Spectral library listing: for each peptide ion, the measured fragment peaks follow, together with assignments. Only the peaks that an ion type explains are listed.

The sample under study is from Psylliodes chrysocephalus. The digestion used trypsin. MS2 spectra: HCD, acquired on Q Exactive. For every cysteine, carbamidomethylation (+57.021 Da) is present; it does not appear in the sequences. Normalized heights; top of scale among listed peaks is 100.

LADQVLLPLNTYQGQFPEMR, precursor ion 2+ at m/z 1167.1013
175.119 2 y1
185.128 2 b2
213.160 3 internal VL
228.134 3 internal QV
244.092 4 internal DQ
300.155 4 b3
306.157 3 y2
315.129 5 internal ADQ
326.244 3 internal VLL
341.219 3 internal QVL
343.161 5 internal DQV
414.197 7 internal ADQV
428.212 8 b4
456.246 5 internal DQVL
499.289 5 a5
509.273 2 b5-H2O
510.258 4 b5-NH3
527.283 18 b5
532.255 11 y4
612.374 4 a6
622.357 4 b6-H2O
623.342 5 b6-NH3
640.367 21 b6
679.324 4 y5
725.457 3 a7
735.442 2 b7-H2O
736.430 2 b7-NH3
753.452 8 b7
790.878 3 y13^2+
847.413 2 y14^2+
864.402 5 y7
992.457 3 y8
1155.523 3 y9
1256.579 4 y10
1370.614 6 y11
1483.700 2 y12
1580.753 100 y13
1693.834 17 y14
1806.932 13 y15
Match confidence: very high

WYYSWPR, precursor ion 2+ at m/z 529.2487
136.076 69 imm. Y
159.092 87 imm. W
175.119 8 y1
255.145 20 y2-NH3
272.171 27 y2
322.155 66 a2
350.149 13 b2
441.220 4 y3-NH3
458.252 10 y3
520.732 4 prec-NH3^2+
545.283 40 y4
708.346 100 y5
871.409 41 y6
Match confidence: very high

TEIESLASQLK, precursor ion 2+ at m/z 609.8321
86.097 57 imm. L/I
101.071 15 imm. Q
129.102 13 y1-H2O
130.087 7 y1-NH3
147.113 14 y1
157.134 6 internal LA-CO
173.128 6 internal SL-CO
185.128 5 internal LA
201.124 7 internal SL
203.103 53 a2
215.139 14 internal EI-CO
231.097 100 b2
242.150 7 internal QL
243.133 13 internal EI
260.197 8 y2
344.182 10 b3
475.284 10 y4
546.325 15 y5
659.402 9 y6
746.441 27 y7
857.466 5 y8-H2O
875.485 30 y8
988.566 28 y9
Match confidence: very high

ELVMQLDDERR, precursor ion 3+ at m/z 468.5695
102.055 5 a1
104.053 11 imm. M
175.119 21 y1
215.139 31 a2
225.123 8 b2-H2O
230.635 15 y3^2+
243.133 10 b2
260.107 8 internal MQ
288.148 10 y4^2+
324.192 11 b3-H2O
345.661 5 y5^2+
402.204 23 y6^2+
457.228 12 y7-H2O^2+
457.721 22 y7-NH3^2+
466.233 37 y7^2+
531.753 100 y8^2+
581.288 51 y9^2+
Match confidence: very high